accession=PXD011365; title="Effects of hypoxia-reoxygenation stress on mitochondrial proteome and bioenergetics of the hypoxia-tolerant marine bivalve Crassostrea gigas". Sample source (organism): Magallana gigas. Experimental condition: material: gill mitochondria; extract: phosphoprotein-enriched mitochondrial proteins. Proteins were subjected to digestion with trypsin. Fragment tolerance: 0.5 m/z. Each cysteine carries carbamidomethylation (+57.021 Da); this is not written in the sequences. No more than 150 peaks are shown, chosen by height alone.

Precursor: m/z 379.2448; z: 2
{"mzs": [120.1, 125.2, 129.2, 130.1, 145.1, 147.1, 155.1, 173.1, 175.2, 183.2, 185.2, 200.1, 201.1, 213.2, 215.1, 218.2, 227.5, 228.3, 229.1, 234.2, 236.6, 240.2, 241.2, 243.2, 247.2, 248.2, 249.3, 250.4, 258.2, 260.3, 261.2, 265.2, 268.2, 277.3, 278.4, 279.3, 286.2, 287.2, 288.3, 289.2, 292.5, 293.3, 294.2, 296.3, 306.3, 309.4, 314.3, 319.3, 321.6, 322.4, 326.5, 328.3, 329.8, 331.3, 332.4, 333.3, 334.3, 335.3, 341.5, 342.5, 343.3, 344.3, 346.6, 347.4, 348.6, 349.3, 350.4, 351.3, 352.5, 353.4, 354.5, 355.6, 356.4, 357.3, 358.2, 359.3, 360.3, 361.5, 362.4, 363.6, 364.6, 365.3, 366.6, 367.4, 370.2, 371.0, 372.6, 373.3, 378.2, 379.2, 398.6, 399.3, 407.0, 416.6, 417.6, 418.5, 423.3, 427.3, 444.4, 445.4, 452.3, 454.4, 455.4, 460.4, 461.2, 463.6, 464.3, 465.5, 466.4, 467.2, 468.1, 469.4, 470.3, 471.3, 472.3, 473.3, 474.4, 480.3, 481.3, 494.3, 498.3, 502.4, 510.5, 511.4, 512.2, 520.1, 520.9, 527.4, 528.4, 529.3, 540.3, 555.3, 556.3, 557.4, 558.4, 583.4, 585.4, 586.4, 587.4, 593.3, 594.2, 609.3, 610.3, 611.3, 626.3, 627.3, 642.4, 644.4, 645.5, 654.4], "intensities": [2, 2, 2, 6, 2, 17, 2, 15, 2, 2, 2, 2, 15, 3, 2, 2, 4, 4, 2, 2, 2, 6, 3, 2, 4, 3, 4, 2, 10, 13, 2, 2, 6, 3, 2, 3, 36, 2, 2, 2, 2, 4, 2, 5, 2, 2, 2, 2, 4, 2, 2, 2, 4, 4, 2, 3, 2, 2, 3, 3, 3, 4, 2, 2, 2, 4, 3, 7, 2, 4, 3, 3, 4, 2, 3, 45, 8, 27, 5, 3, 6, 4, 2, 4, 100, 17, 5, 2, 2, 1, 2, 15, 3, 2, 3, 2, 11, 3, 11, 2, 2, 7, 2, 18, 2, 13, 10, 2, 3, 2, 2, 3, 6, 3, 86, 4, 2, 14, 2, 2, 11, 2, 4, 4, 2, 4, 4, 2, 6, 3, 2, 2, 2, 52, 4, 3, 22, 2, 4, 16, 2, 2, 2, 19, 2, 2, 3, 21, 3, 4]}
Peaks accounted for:
145.1: a2
147.1: y1
155.1: b2-H2O
173.1: b2
258.2: a3
260.3: y2
268.2: b3-H2O
286.2: b3
359.3: y3
360.3: y3+i
370.2: precursor-H2O^2
399.3: b4
472.3: y4
473.3: y4+i
480.3: b5-H2O
481.3: b5-H2O+i
498.3: b5
585.4: y5
586.4: y5+i
593.3: b6-H2O
594.2: b6-H2O+i
611.3: b6
Suggested sequence: DGLIVIK
Posterior probability: 90%
Alternative assignments: DGIIVIK (confidence 10%)
The sequence fits with Ile and with Leu.
Modified residues: none | Chemical formula: C35H64N8O10 | Calculated mass: 756.4745 Da | Share of listed intensity explained: 46% | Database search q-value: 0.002 | Order taken from the database: D1-G2